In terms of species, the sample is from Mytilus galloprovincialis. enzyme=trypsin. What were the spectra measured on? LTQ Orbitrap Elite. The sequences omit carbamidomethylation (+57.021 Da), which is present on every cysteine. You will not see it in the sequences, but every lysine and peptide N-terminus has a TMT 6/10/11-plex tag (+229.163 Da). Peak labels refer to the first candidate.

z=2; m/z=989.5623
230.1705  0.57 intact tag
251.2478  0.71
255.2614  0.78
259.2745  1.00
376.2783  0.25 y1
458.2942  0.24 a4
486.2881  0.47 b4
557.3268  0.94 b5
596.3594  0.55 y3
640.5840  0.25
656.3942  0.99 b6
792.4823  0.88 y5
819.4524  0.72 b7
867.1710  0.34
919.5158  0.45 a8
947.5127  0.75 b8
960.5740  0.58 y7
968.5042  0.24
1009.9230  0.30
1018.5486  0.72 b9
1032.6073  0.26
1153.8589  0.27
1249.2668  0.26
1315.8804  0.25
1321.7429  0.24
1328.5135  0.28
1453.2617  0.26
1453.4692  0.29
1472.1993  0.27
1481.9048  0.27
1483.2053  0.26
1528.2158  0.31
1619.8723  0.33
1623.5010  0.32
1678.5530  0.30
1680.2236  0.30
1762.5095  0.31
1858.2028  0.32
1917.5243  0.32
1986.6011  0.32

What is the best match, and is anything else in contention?
GAAGAVYQAPAPVYGK (confidence 99%)

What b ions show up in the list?
b4, b5, b6, b7, b8 and b9.

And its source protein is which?
Collagen, type IV, alpha (MGAL_10B056450, A0A8B6EZ83), residues 264 to 279.